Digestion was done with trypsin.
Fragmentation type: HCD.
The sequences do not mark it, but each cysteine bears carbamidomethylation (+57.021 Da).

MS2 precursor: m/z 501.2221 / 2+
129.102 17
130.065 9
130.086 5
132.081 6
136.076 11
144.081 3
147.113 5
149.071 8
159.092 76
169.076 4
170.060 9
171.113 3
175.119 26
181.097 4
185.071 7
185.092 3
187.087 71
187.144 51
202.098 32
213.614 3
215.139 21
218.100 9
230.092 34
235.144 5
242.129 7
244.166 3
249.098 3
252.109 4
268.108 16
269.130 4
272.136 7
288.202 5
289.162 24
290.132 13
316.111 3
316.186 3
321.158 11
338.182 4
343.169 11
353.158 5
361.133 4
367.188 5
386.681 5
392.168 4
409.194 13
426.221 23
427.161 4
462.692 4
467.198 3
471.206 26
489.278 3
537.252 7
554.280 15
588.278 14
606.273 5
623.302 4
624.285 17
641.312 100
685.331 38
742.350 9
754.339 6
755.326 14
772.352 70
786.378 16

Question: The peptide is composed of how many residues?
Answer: It has 7 residues.

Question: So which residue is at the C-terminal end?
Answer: Arginine, i.e. R.

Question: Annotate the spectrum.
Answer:
y1	175.119
y2	289.162
y3	426.221
y4	554.280
y5	641.312
y5++	321.158
y6	772.352
y6++	386.681
b1	230.092
b2	361.133
y2-NH3	272.136
y3-NH3	409.194
y4-NH3	537.252
y4-NH3++	269.130
y5-H2O	623.302
y5-NH3	624.285
y6-H2O	754.339
y6-NH3	755.326
a1	202.098
internal-HN	252.109
internal-SQH	353.158
internal-SQHN	467.198
immonium W	159.092

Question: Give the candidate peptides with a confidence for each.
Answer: [+43.0058]-WMSQHNR
Certainty: 99%
Also possible: n/a